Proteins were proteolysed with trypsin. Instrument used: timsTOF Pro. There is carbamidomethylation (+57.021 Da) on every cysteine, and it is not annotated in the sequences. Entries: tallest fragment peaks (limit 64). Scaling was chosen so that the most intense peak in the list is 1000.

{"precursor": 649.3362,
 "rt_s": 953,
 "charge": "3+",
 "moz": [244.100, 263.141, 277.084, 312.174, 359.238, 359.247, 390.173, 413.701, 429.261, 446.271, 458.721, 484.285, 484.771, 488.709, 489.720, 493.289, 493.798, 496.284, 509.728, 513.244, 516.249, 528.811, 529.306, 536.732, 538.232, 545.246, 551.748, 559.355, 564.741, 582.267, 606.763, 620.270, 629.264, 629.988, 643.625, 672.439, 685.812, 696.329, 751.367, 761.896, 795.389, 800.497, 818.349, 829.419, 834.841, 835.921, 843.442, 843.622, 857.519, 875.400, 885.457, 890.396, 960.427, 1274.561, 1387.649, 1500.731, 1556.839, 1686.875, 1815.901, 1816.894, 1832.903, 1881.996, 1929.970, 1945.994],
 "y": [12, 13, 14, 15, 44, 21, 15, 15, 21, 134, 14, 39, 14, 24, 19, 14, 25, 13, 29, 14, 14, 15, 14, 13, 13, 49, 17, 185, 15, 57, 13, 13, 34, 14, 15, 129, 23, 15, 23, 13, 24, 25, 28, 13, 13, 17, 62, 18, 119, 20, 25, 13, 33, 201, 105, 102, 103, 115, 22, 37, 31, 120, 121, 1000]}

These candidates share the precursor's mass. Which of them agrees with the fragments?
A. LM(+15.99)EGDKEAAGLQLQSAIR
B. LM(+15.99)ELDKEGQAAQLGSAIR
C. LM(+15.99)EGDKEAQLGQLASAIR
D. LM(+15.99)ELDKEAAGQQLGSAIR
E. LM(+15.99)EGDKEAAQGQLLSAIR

LM(+15.99)EGDKEAAQGQLLSAIR, labeled E. Counting the matched b and y ions gives 11 for A, 7 for B, 10 for C, 7 for D and 18 for E.

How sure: confident, 99%
Annotation: 277.084 M(+15.99)E internal | 359.238 y3 | 390.173 b3 | 429.261 y8^2+ | 446.271 y4 | 484.285 y9-H2O^2+ | 493.289 y9^2+ | 528.811 y10^2+ | 536.732 b10-NH3^2+ | 545.246 b10^2+ | 559.355 y5 | 672.439 y6 | 685.812 b13-NH3^2+ | 800.497 y7 | 843.442 y16^2+ | 857.519 y8 | 890.396 b8 | 1274.561 b12 | 1387.649 b13 | 1500.731 b14 | 1556.839 y15 | 1815.901 y17-NH3 | 1816.894 y17-NH3 M+1 | 1832.903 y17 | 1945.994 precursor